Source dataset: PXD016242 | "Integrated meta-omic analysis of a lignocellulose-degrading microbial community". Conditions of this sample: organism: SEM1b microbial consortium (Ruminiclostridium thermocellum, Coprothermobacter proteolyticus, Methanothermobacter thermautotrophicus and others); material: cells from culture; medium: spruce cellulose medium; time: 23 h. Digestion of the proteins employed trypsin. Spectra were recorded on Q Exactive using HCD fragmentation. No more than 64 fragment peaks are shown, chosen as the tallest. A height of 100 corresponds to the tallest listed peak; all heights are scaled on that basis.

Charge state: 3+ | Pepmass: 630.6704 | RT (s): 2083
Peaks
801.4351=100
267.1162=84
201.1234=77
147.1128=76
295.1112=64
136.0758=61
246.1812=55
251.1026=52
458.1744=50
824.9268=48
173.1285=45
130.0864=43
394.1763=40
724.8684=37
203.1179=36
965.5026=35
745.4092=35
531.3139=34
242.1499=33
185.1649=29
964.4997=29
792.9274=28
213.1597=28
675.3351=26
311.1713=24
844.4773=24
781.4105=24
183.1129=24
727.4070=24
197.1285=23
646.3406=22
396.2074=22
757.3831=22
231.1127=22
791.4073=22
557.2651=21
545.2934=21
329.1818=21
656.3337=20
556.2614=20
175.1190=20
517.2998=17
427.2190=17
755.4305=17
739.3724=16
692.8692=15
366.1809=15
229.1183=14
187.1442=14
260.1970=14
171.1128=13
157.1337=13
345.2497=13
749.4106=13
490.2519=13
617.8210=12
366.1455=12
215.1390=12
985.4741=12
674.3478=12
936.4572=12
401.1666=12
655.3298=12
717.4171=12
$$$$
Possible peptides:
1. GALSLVDM[Oxidation]DKVVDGEVVK (confidence 99%)
Modifications: oxidation on M8 | Monoisotopic mass: 1888.9816 Da | Explained intensity: 35% | Bond coverage: 12 of 17 | Source protein: Polyferredoxin protein MvhB (mvhB, Q50784) | Location: 338-355 | Residues the ladder does not order: G1-L3, M8-K10, G14-E15
Interpreted peaks: 130.0864 [y1-NH3+], 147.1128 [y1+], 173.1285 [y3++], 242.1499 [b3+], 246.1812 [y2+], 311.1713 [b4-H2O+], 329.1818 [b4+], 345.2497 [y3+], 401.1666 [int(VDGE)], 531.3139 [y5+], 617.8210 [y11++], 646.3406 [y6+], 675.3351 [y12++], 692.8692 [y13-CH4SO++], 724.8684 [y13++], 745.4092 [y7+], 749.4106 [y14-CH4SO++], 781.4105 [y14++], 792.9274 [y15-CH4SO++], 824.9268 [y15++], 844.4773 [y8+]